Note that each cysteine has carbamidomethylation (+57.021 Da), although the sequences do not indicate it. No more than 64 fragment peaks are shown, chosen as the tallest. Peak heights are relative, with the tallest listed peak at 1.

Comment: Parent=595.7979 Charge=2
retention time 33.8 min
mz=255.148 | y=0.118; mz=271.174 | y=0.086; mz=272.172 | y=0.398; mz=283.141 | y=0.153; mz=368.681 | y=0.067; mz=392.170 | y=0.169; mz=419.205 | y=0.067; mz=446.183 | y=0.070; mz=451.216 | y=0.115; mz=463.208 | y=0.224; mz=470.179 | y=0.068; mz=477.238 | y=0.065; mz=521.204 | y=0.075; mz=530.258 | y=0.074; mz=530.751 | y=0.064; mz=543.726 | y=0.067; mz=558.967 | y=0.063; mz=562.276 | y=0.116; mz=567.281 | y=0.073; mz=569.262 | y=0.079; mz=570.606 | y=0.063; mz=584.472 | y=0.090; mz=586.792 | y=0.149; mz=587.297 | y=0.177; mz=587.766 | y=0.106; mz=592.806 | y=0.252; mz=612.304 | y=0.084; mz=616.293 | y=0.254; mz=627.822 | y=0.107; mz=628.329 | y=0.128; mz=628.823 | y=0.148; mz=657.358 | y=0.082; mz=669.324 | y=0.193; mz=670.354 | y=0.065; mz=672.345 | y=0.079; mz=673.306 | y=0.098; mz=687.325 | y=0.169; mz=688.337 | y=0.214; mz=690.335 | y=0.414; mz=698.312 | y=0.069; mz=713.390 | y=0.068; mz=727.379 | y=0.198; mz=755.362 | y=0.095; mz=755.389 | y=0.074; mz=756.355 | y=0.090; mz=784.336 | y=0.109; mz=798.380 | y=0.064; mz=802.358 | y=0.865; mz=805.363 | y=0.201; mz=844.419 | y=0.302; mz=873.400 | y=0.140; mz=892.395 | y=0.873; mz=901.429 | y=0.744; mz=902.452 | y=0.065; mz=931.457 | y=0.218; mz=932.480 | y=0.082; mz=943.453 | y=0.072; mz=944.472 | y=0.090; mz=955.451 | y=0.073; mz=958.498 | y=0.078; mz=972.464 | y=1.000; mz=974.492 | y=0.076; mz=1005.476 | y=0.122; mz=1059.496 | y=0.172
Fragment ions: 451.216 = b9^2; 586.792 = prec-18^2; 587.297 = prec-18^2+i; 616.293 = b6; 669.324 = b7-18; 687.325 = b7; 802.358 = b8; 901.429 = b9; 944.472 = a10; 972.464 = b10; 1059.496 = b11
Call: KATDAEADVASL - high
PTMs: none
Error: -1.2 ppm
Bond coverage: 6 of 11
Termini: one end was not made by the enzyme
Order not fixed by the main ion series: K1-E6

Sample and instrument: The sample comes from Homo sapiens. Recorded for this sample: strain: FreeStyle 293-F; material: cells; treatment: glucagon (1-29); dose: 1 µM; time: 10 min. Enzyme used for proteolysis: trypsin.